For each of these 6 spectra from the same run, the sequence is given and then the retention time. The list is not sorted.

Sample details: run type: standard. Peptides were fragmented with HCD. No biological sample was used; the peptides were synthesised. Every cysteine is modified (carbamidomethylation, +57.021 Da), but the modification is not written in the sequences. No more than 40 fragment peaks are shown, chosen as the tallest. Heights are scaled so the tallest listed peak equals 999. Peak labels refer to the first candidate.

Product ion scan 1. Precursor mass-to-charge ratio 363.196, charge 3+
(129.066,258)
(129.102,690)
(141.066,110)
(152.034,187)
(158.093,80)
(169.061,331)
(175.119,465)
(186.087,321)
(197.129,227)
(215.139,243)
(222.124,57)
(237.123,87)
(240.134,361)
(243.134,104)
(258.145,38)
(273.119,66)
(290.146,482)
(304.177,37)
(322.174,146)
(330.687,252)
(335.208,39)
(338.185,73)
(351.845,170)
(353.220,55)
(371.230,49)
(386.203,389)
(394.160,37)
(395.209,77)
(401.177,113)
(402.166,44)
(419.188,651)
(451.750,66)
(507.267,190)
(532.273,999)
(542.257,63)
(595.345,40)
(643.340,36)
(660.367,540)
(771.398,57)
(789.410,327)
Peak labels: 175.119 -> y(1)+ +R; 290.146 -> y(2)+ +D; 419.188 -> y(3)+ +E; 532.273 -> y(4)+ +L; 660.367 -> y(5)+ +K; 330.687 -> y(5)++; 789.410 -> y(6)+ +E; 395.209 -> y(6)++; 451.750 -> y(7)++ +I; 186.087 -> b(2)+ +GQ; 273.119 -> y(2)-NH3+; 401.177 -> y(3)-H2O+; 402.166 -> y(3)-NH3+; 643.340 -> y(5)-NH3+; 322.174 -> y(5)-NH3++; 771.398 -> y(6)-H2O+; 386.203 -> y(6)-H2O++; 507.267 -> y(8)-NH3++; 169.061 -> b(2)-NH3+; 158.093 -> a(2)+; 215.139 -> IE-CO internal; 240.134 -> EK-H2O internal; 243.134 -> IE internal; 258.145 -> EK internal; 353.220 -> IEK-H2O internal; 371.230 -> IEK internal
Peptide call: GQIEKLEDR - 0.99
Elution time: 19.1 minutes

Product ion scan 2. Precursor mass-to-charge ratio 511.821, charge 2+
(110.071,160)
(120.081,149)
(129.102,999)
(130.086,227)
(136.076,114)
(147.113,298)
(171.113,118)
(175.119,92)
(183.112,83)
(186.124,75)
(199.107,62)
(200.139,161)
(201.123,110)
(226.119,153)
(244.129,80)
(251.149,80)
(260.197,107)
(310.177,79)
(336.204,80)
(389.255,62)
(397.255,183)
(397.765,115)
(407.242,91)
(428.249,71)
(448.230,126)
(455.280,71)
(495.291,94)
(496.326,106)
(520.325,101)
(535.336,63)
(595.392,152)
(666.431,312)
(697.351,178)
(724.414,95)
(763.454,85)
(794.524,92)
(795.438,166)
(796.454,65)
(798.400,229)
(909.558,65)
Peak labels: 147.113 -> y(1)+ +K; 260.197 -> y(2)+ +L; 397.255 -> y(3)+ +H; 496.326 -> y(4)+ +V; 595.392 -> y(5)+ +V; 666.431 -> y(6)+ +A; 794.524 -> y(7)+ +K; 397.765 -> y(7)++; 909.558 -> y(8)+ +D; 455.280 -> y(8)++; 428.249 -> b(4)+; 763.454 -> b(7)+ +VVH; 129.102 -> y(1)-H2O+; 130.086 -> y(1)-NH3+; 389.255 -> y(7)-NH3++; 201.123 -> a(2)+; 336.204 -> VVH internal; 407.242 -> AVVH internal; 110.071 -> Imm-H
Peptide call: LDKAVVHLK - 0.99
Elution time: 20.3 minutes

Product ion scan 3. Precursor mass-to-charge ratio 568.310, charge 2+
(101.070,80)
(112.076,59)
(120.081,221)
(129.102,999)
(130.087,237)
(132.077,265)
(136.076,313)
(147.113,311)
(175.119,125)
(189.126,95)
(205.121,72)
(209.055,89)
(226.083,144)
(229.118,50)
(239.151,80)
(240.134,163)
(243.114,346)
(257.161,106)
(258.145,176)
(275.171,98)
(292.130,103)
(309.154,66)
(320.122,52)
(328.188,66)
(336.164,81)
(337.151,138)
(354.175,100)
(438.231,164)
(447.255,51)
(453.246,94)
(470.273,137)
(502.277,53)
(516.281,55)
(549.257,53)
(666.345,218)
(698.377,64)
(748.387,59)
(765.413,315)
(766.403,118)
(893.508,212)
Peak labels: 147.113 -> y(1)+ +K; 275.171 -> y(2)+ +Q; 438.231 -> y(3)+ +Y; 666.345 -> y(5)+ +VE; 765.413 -> y(6)+ +V; 893.508 -> y(7)+ +K; 447.255 -> y(7)++; 470.273 -> b(4)+; 698.377 -> b(6)+ +VE; 129.102 -> y(1)-H2O+; 130.087 -> y(1)-NH3+; 257.161 -> y(2)-H2O+; 258.145 -> y(2)-NH3+; 549.257 -> y(4)-H2O+; 748.387 -> y(6)-NH3+; 502.277 -> y(8)-H2O++; 226.083 -> b(2)-NH3+; 354.175 -> b(3)-NH3+; 453.246 -> b(4)-NH3+; 229.118 -> VE internal; 292.130 -> YQ internal; 328.188 -> VVE internal; 101.070 -> Imm-Q; 136.076 -> Imm-Y
Peptide call: NQKVVEYQK - 0.99
Elution time: 44.8 minutes

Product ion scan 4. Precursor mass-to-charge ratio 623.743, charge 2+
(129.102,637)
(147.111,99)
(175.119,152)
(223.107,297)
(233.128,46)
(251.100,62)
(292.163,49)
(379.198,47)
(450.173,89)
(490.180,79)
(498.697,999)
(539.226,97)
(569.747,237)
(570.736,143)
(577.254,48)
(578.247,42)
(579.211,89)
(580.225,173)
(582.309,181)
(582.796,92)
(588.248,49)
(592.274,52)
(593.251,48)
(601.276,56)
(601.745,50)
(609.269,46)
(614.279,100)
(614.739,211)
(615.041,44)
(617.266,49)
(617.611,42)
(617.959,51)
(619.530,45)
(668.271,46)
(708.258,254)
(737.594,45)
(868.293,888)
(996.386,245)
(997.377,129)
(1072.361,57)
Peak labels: 175.119 -> y(1)+ +R; 450.173 -> y(3)+ +CD; 579.211 -> y(4)+ +E; 708.258 -> y(5)+ +E; 868.293 -> y(6)+ +C; 996.386 -> y(7)+ +K; 498.697 -> y(7)++; 580.225 -> y(8)++ +Y; 251.100 -> b(2)+ +SY; 379.198 -> b(3)+ +K; 539.226 -> b(4)+ +C; 668.271 -> b(5)+ +E; 1072.361 -> b(8)+ +ECD; 490.180 -> y(7)-NH3++; 223.107 -> a(2)+; 614.739 -> precursor-H2O++; 292.163 -> YK internal
Peptide call: SYKCEECDR - 0.99
Elution time: 15.2 minutes

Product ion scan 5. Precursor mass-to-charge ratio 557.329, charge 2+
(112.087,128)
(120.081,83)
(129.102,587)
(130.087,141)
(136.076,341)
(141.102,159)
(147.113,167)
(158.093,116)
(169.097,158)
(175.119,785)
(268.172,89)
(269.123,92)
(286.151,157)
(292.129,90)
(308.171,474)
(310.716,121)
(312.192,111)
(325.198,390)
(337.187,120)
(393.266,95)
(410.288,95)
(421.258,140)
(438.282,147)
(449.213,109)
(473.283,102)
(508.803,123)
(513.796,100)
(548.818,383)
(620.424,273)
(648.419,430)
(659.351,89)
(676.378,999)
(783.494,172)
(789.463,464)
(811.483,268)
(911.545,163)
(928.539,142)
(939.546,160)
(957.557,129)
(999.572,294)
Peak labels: 175.119 -> y(1)+ +R; 676.378 -> y(5)+; 789.463 -> y(6)+ +L; 473.283 -> y(7)++ +R; 508.803 -> y(8)++ +A; 169.097 -> b(2)+ +PA; 325.198 -> b(3)+ +R; 438.282 -> b(4)+ +L; 268.172 -> b(5)++ +P; 648.419 -> b(6)+ +I; 811.483 -> b(7)+ +Y; 939.546 -> b(8)+ +Q; 158.093 -> y(1)-NH3+; 286.151 -> y(2)-NH3+; 449.213 -> y(3)-NH3+; 659.351 -> y(5)-NH3+; 928.539 -> y(7)-NH3+; 999.572 -> y(8)-NH3+; 308.171 -> b(3)-NH3+; 421.258 -> b(4)-NH3+; 141.102 -> a(2)+; 410.288 -> a(4)+; 620.424 -> a(6)+; 911.545 -> a(8)+; 548.818 -> precursor-NH3++; 292.129 -> YQ internal; 112.087 -> Imm-R-NH3; 136.076 -> Imm-Y
Peptide call: PARLPIYQR - 0.99
Elution time: 26.2 minutes

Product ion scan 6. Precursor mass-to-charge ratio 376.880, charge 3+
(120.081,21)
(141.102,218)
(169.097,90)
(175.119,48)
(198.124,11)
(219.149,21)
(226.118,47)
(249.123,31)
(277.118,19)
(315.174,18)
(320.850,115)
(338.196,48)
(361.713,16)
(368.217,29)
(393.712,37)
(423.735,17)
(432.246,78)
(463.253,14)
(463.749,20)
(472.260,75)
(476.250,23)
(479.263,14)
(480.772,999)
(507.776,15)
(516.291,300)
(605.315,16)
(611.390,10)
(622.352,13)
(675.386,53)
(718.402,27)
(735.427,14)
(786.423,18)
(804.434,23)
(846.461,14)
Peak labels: 175.119 -> y(1)+ +R; 735.427 -> y(5)+; 368.217 -> y(5)++; 432.246 -> y(6)++ +Q; 480.772 -> y(7)++ +P; 320.850 -> y(7)+++; 516.291 -> y(8)++ +A; 169.097 -> b(2)+ +PA; 605.315 -> y(4)-NH3+; 718.402 -> y(5)-NH3+; 846.461 -> y(6)-NH3+; 423.735 -> y(6)-NH3++; 472.260 -> y(7)-NH3++; 507.776 -> y(8)-NH3++; 141.102 -> a(2)+; 198.124 -> PQ-CO internal; 226.118 -> PQ internal; 786.423 -> PQIQYR internal
Peptide call: PAPQIQYRR - 0.99
Elution time: 19.1 minutes